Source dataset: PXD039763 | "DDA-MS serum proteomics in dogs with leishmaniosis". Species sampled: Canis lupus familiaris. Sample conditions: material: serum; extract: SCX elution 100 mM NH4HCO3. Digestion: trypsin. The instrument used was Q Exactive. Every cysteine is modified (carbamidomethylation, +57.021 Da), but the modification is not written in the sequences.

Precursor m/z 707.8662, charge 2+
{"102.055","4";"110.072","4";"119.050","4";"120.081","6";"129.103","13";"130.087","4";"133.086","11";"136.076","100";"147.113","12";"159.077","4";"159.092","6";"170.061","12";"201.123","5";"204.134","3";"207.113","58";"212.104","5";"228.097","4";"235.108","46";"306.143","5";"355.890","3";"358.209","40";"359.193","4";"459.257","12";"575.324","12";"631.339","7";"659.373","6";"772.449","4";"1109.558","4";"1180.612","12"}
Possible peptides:
- YAASSYLSLTPNK | confident
Calculated mass: 1413.7140 Da
Peak labels: 129.103 is y1-18 | 130.087 is y1-17 | 136.076 is imm(Y) | 147.113 is y1 | 159.077 is int AS | 201.123 is int LS | 207.113 is a2 | 212.104 is int PN | 235.108 is b2 | 306.143 is b3 | 358.209 is y3 | 459.257 is y4 | 659.373 is y6 | 772.449 is y7 | 1180.612 is y11